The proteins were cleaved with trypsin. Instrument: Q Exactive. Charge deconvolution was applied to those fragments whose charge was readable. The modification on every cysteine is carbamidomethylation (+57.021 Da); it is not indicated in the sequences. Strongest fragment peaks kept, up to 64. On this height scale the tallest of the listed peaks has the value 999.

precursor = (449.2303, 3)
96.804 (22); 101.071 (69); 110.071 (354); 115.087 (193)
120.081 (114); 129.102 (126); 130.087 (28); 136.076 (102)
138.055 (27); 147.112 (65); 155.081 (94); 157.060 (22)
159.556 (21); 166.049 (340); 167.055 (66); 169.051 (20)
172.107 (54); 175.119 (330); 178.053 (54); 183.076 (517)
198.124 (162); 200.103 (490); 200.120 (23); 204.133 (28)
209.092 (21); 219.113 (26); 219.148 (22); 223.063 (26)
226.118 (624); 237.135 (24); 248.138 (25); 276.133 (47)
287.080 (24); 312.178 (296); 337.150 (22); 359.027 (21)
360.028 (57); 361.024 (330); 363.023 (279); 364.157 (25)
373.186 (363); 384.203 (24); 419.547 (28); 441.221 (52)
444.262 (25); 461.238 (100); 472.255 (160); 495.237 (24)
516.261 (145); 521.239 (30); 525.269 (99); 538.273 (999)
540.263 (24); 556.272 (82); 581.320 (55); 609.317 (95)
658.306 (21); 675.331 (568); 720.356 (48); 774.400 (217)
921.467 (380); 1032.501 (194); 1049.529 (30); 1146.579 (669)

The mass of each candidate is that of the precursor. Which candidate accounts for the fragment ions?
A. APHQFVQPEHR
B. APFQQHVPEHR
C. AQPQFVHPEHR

It's C: AQPQFVHPEHR. Matched ions (b and y): 4 for A, 5 for B and 12 for C.

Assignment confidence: 0.99
Labelled peaks:
* 101.071 = Q immonium
* 110.071 = H immonium
* 120.081 = F immonium
* 172.107 = a_2
* 175.119 = y_1
* 183.076 = b_2-NH3
* 198.124 = int(QP-CO)
* 200.103 = b_2
* 226.118 = int(QP)
* 237.135 = int(VH)
* 248.138 = int(QF-CO)
* 276.133 = int(QF)
* 312.178 = y_2
* 373.186 = int(PQF)
* 384.203 = int(FVH)
* 441.221 = y_3
* 461.238 = y_7++
* 472.255 = int(PQFV)
* 516.261 = y_8-H2O++
* 525.269 = y_8++
* 538.273 = y_4
* 609.317 = int(PQFVH)
* 658.306 = y_5-NH3
* 675.331 = y_5
* 774.400 = y_6
* 921.467 = y_7
* 1032.501 = y_8-NH3
* 1049.529 = y_8
* 1146.579 = y_9